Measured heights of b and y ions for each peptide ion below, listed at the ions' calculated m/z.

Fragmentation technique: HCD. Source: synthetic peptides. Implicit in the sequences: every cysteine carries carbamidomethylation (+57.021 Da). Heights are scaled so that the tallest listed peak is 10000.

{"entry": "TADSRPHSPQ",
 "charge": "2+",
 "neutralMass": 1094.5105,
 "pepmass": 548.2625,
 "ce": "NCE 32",
 "masses": [147.076, 173.092, 244.129, 331.161, 383.186, 426.702, 475.228, 531.252, 565.273, 765.364, 808.406, 852.396, 923.433],
 "heights": [2900, 1000, 10000, 2100, 800, 900, 700, 900, 1300, 1700, 1300, 4099, 1899],
 "annotation": ["y1", "b2", "y2", "y3", "b7++", "b8++", "b9++", "b5", "y5", "b7", "y7", "b8", "y8"]}

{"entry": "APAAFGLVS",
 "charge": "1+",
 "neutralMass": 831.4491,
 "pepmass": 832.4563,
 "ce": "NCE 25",
 "masses": [169.097, 205.118, 240.134, 311.171, 458.240, 515.261, 522.292, 593.329, 628.345, 664.366, 727.414, 761.419],
 "heights": [400, 200, 1300, 1600, 3301, 2300, 1100, 600, 10000, 100, 9399, 500],
 "annotation": ["b2", "y2", "b3", "b4", "b5", "b6", "y5", "y6", "b7", "y7", "b8", "y8"]}

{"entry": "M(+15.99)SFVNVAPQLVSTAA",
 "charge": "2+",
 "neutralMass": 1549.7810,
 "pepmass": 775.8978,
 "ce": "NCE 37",
 "masses": [161.092, 235.075, 262.140, 349.172, 382.143, 481.212, 595.254, 694.323, 765.360, 786.436, 862.413, 990.471, 1103.555],
 "heights": [4500, 6499, 600, 700, 7300, 2000, 2400, 6201, 10000, 800, 600, 3999, 1600],
 "annotation": ["y2", "b2", "y3", "y4", "b3", "b4", "b5", "b6", "b7", "y8", "b8", "b9", "b10"]}

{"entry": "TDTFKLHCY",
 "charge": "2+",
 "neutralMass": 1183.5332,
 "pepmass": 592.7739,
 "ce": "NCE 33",
 "masses": [182.081, 217.082, 318.130, 342.112, 360.679, 422.222, 434.213, 465.198, 479.171, 484.737, 502.237, 542.250, 592.255, 706.377, 720.350, 843.436, 867.418, 968.466],
 "heights": [3799, 9902, 3301, 10000, 400, 1200, 1400, 700, 8799, 5200, 1899, 2300, 3501, 2400, 7900, 3799, 4700, 5098],
 "annotation": ["y1", "b2", "b3", "y2", "y5++", "b7++", "y6++", "b4", "y3", "y7++", "b8++", "y8++", "y4", "b6", "y5", "b7", "y6", "y7"]}

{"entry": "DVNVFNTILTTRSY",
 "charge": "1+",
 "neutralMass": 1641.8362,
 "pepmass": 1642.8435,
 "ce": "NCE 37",
 "masses": [215.103, 329.146, 425.214, 428.214, 526.262, 575.282, 627.310, 790.373, 1527.817],
 "heights": [3101, 10000, 600, 5098, 800, 1000, 600, 1500, 900],
 "annotation": ["b2", "b3", "y3", "b4", "y4", "b5", "y5", "b7", "y13"]}